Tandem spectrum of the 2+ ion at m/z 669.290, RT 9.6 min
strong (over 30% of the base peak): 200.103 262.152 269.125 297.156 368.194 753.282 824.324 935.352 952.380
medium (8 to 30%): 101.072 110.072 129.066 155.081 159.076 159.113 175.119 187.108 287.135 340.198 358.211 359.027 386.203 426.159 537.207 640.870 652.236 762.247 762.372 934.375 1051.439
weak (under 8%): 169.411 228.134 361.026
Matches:
1. GAASVQATDC[Carbamidomethyl]DSR - near certain, 99%
Modifications: carbamidomethylation on C10 | Share of listed intensity explained: 82% | Cleavages seen: 10 of 12 | Organism: Myxococcus xanthus | Order not fixed by the main ion series: G1-A2, C10-D11
Fragment matches:
- a2, 101.072
- b2, 129.066
- int. AS, 159.076
- int. SV-CO, 159.113
- y1, 175.119
- int. SV, 187.108
- b3, 200.103
- int. VQ, 228.134
- y2, 262.152
- b4-H2O, 269.125
- b4, 287.135
- a5, 358.211
- b5-H2O, 368.194
- b5, 386.203
- y4, 537.207
- y5, 652.236
- y6, 753.282
- y7, 824.324
- y8-H2O, 934.375
- y8-NH3, 935.352
- y8, 952.380
- y9, 1051.439

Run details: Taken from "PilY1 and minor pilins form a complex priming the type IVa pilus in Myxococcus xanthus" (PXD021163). Organism: Myxococcus xanthus DK 1622. Recorded for this sample: strain: DK1622 derivative. Protease used: trypsin. The mass spectrometer used for acquisition was Q Exactive.